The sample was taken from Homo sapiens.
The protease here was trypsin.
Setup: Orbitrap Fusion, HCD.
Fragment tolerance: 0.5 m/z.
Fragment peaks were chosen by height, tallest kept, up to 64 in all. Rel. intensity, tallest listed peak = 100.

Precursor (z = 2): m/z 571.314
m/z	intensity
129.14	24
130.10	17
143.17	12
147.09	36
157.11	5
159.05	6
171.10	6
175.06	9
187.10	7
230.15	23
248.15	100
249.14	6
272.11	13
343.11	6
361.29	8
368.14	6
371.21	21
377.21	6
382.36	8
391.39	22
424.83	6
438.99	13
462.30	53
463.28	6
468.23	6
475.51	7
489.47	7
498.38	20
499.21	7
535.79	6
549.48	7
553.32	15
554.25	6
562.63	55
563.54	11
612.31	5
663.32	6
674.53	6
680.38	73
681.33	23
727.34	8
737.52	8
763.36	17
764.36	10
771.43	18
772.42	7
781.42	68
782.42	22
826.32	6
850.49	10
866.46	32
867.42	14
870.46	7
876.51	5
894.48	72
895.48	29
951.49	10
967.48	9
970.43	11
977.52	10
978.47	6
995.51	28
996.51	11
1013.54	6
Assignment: RDVPPDTITK
Est. probability: 99%
Formula: C49H84N14O17
Intensity explained: 72%
Bonds covered: 7 of 9
Protein's organism: Homo sapiens
Precursor neutral mass: 1140.613 Da
Annotated peaks:
147.09	y1
248.15	y2
361.29	y3
462.30	y4
771.43	y7
870.46	y8
272.11	b2
371.21	b3
468.23	b4
680.38	b6
781.42	b7
391.39	b7²⁺
894.48	b8
995.51	b9
498.38	b9²⁺
230.15	y2-H2O
377.21	y7-H2O²⁺
663.32	b6-NH3
763.36	b7-H2O
876.51	b8-H2O
977.52	b9-H2O
129.14	a1 or y1-H2O
967.48	y9-H2O or a9
562.63	parent-H2O²⁺
463.28	y4 isotope
681.33	b6 isotope
772.42	y7 isotope
782.42	b7 isotope
895.48	b8 isotope
996.51	b9 isotope